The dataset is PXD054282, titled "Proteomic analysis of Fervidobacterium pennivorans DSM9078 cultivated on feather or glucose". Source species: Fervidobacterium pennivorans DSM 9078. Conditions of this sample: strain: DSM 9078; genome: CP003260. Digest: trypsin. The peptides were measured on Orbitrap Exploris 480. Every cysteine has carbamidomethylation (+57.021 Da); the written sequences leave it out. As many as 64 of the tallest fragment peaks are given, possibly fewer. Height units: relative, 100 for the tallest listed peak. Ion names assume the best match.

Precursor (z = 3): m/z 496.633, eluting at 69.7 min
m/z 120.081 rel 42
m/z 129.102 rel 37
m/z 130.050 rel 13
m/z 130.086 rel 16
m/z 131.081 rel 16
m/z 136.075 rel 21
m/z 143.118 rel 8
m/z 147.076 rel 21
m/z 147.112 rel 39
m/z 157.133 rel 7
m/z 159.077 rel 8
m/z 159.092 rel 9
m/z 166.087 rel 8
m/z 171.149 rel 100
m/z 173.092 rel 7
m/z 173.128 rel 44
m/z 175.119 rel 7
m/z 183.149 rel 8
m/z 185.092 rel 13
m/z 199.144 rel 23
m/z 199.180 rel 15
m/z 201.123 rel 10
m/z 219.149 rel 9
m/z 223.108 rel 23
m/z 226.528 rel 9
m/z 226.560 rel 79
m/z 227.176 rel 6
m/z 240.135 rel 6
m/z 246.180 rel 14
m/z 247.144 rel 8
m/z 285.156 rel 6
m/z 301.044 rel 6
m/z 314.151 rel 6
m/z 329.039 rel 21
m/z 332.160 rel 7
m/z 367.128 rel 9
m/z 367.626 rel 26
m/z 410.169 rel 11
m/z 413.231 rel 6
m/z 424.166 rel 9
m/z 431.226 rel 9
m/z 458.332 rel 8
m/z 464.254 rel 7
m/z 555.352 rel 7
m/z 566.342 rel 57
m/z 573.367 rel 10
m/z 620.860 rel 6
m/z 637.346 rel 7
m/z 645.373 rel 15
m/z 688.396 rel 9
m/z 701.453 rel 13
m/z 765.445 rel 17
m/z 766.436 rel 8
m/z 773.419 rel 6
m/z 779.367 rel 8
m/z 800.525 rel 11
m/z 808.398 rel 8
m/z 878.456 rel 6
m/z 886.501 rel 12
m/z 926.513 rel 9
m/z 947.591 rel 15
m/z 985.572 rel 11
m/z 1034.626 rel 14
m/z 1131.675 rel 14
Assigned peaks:
120.08 → imm. F
129.10 → y1-H2O+
130.09 → y1-NH3+
147.11 → y1+
171.15 → a2+
199.14 → b2+
246.18 → y2+
314.15 → internal-PSF-H2O
332.16 → internal-PSF
431.23 → internal-PSFV
458.33 → y4+
555.35 → y5-H2O+
566.34 → y10++
573.37 → y5+
645.37 → y12++
701.45 → y6+
800.53 → y7+
947.59 → y8+
1034.63 → y9+
1131.68 → y10+
Top hit: VVSAPSFVKDVLVK
Match probability: 0.99
Intensity explained: 45%
Cleavages seen: 10 of 13
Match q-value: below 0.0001
Protein's organism: Fervidobacterium pennivorans
Residues the ladder does not order: S3-A4, V11-L12